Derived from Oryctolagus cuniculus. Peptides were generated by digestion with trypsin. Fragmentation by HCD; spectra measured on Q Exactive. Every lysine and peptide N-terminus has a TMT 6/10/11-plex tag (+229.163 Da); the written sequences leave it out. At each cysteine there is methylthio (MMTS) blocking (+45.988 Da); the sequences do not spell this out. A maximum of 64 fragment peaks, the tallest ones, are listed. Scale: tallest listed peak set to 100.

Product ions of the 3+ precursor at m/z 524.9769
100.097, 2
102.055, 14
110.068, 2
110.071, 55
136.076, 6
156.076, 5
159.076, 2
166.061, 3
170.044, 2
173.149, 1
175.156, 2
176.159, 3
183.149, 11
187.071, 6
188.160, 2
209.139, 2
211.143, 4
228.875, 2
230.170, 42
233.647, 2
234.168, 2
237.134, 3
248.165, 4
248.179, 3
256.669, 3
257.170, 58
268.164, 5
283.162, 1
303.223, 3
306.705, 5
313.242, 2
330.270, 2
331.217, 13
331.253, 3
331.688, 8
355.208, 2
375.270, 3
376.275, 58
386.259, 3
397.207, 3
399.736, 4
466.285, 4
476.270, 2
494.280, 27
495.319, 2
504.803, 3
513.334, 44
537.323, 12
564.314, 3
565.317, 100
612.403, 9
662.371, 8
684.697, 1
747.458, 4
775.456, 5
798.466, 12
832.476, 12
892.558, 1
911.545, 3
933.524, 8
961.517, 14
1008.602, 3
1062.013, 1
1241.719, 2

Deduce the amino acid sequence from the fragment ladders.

A neutral mass of 1571.909 Da follows from the precursor at m/z 524.9769 with charge 3+.

y series from the C-terminal end, starting value H2O + H+ (19.018):
y1 376.275: +357.257 = K(+229.16)
y2 513.334: +137.059 = H
y3 612.403: +99.069 = V
y ion 798.466: +186.063 = a mass that would fit W, or A + D, or E + G
y ion 911.545: +113.079 = L/I
y ion 1008.602: +97.057 = P
From: last y ion; to: whole peptide (MH+); difference: 564.31 = a gap that this step does not resolve

b series, read from the N-terminus, beginning at a proton (1.007):
b1 331.217: +330.210 = T with the terminal +229.16
b2 494.280: +163.063 = Y
b3 565.317: +71.037 = A
b4 662.371: +97.054 = P
b5 775.456: +113.085 = L/I
b6 832.476: +57.020 = G
b7 961.517: +129.041 = E
What is left from the last b ion to MH+ less water: 593.39 = a gap that this step does not resolve

The matching peptide is TYAPIGEVHK; 1571.908 Da is its calculated mass. Note that the steps do not separate L from I.

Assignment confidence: 0.99
Assigned peaks: 376.275 = y(1); 513.334 = y(2); 257.170 = y(2)^2; 612.403 = y(3); 306.705 = y(3)^2; 798.466 = y(5); 399.736 = y(5)^2; 911.545 = y(6); 1008.602 = y(7); 504.803 = y(7)^2; 331.217 = b(1); 494.280 = b(2); 565.317 = b(3); 662.371 = b(4); 775.456 = b(5); 832.476 = b(6); 961.517 = b(7); 476.270 = b(2)-18; 303.223 = a(1); 466.285 = a(2); 537.323 = a(3); 747.458 = a(5); 933.524 = a(7); 159.076 = int GE-28; 183.149 = int PI-28; 187.071 = int GE; 209.139 = int VH-28; 211.143 = int PI; 237.134 = int VH; 268.164 = int PIG; 397.207 = int PIGE; 102.055 = imm E; 110.071 = imm H; 136.076 = imm Y; 230.170 = tag ion